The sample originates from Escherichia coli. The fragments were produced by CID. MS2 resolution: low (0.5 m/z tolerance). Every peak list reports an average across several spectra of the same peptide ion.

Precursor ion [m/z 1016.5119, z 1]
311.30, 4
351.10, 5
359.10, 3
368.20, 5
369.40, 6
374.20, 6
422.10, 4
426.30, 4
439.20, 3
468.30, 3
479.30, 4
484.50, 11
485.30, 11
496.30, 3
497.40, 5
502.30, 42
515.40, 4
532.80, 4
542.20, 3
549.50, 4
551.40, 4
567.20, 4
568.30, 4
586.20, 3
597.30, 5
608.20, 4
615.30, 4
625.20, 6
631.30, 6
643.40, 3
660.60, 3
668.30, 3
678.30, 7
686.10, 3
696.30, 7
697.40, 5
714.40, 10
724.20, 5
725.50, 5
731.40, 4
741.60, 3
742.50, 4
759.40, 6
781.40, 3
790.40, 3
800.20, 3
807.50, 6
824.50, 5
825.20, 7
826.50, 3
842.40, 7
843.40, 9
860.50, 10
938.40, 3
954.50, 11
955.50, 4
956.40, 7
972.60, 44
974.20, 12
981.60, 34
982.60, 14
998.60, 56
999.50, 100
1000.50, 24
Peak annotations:
999.50: p-NH3
998.60: p-H2O
502.30: y4
714.40: b7
860.50: y7
843.40: y7-NH3
What it could be:
1) GVTQEQAQR (very strong, 99%)
Formula: C40H69N15O16 | Share of listed intensity explained: 37% | Cleavages seen: 3 of 8